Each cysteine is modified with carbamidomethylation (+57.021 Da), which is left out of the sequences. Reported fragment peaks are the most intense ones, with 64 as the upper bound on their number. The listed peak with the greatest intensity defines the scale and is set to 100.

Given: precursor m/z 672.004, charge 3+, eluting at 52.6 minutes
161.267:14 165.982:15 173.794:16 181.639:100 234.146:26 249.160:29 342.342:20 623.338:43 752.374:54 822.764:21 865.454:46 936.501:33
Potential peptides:
1. FKTEEISNEALEEFISK, 90%
Measured neutral mass: 2012.990 Da; Residues whose order the peaks leave open: F1-E9, E13-I15, S16-K17
Fragment matches:
161.267 14 unknown
165.982 15 unknown
173.794 16 unknown
181.639 100 unknown
234.146 26 y2
249.160 29 unknown
342.342 20 unknown
623.338 43 y5
752.374 54 y6
822.764 21 unknown
865.454 46 y7
936.501 33 y8

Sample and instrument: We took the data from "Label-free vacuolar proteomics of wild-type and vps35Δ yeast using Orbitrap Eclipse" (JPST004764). Sample species: Saccharomyces cerevisiae. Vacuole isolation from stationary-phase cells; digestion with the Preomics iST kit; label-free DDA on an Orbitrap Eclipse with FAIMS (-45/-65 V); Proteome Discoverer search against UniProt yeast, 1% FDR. Recorded for this sample: strain: BY4741; material: isolated vacuoles; genotype: vps35 deletion; time: stationary phase. Digestion protease: trypsin. The mass spectrometer used was Orbitrap Eclipse, with HCD as the fragmentation method.